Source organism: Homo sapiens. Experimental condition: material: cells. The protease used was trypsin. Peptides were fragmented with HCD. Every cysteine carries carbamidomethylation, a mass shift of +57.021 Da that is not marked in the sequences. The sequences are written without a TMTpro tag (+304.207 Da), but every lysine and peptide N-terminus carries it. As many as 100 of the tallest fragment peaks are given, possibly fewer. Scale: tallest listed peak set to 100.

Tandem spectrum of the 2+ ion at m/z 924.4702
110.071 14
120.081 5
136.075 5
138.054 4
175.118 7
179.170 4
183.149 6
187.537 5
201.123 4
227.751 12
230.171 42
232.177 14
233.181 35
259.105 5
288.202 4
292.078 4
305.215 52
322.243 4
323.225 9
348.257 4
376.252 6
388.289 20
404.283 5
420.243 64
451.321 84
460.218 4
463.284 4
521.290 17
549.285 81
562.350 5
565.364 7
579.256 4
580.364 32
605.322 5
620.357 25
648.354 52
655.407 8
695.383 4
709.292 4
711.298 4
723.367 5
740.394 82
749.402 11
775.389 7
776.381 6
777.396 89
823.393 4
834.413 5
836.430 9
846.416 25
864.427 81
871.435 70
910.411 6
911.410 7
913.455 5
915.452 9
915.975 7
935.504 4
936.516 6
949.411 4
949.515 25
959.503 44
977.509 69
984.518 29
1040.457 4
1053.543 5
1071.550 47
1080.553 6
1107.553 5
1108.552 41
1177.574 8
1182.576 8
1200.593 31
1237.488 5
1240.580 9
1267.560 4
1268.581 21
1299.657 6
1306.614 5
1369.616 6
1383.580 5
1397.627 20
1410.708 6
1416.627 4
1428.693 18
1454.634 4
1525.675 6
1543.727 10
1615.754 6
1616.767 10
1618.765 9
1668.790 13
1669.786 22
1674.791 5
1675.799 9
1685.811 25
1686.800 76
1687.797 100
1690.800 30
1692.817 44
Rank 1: DEVESLMCEK (99%)
Modified residues: only the fixed ones | Molecular formula: C65[13C]14H132N14[15N]4O27S2 | Monoisotopic mass: 1846.9302 Da | Mass error: -2.3 ppm | Bond coverage: 9 of 9 | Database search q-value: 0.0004
Peak labels: 451.321 y1, 580.364 y2, 740.394 y3, 871.435 y4, 984.518 y5, 1071.550 y6, 1200.593 y7, 1299.657 y8, 1428.693 y9, 420.243 b1, 549.285 b2, 648.354 b3, 777.396 b4, 864.427 b5, 977.509 b6, 1108.552 b7, 1268.581 b8, 1397.627 b9, 562.350 y2-H2O, 723.367 y3-NH3, 1053.543 y6-H2O, 1182.576 y7-H2O, 846.416 b5-H2O, 959.503 b6-H2O, 521.290 a2, 620.357 a3, 749.402 a4, 836.430 a5, 949.515 a6, 1080.553 a7, 1240.580 a8, 201.123 internal-SL, 292.078 internal-MC, 305.215 tag ion